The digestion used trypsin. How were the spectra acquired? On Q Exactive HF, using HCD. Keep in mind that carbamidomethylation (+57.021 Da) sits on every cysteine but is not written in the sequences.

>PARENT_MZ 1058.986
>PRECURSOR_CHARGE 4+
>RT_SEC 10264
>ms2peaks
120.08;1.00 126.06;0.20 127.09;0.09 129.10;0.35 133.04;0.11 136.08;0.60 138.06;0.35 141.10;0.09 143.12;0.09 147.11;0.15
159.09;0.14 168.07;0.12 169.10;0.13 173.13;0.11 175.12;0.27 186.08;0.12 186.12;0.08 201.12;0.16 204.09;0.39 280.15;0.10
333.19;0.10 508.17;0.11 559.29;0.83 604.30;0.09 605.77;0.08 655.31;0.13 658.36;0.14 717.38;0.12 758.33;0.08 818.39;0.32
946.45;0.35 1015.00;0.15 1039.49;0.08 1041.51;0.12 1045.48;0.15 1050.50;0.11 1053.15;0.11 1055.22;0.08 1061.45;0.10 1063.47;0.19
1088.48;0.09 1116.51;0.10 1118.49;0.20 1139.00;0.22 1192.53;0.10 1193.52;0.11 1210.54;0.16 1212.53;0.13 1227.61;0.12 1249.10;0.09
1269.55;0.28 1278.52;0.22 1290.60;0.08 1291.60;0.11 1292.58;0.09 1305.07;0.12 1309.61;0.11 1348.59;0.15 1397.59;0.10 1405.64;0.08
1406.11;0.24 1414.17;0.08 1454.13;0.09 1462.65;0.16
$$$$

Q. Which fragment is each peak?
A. y1 175.12, y3 333.19, y5 559.29, y5^2 280.15, y6 658.36, y7 818.39, y9 946.45, y11 1118.49, y12 1278.52, y19^2 1088.48, y20^2 1139.00, y21^2 1212.53, y22^2 1269.55, y23^2 1305.07, y24^2 1348.59, y25^2 1406.11, y26^2 1462.65, b2 201.12, b7 758.33, b10 1063.47, b11 1210.54, b12 1309.61, b25^2 1414.17, y25-NH3^2 1397.59, y26-NH3^2 1454.13, b10-H2O 1045.48, b11-H2O 1192.53, b11-NH3 1193.52, b12-H2O 1291.60, b12-NH3 1292.58, a2 173.13, imm(F) 120.08, imm(C(cam)) 133.04

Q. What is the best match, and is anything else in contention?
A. {"VTVNDNDFSAFVIDSANFTCRPNEIQCGDGACVPESAR": "99%"}

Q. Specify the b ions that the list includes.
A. b2, b7, b10, b11, b12 and b25.

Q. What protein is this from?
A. Hemolin (A0A8R2R804), residues 214 to 251; the same sequence is also encoded elsewhere (other genes: 7).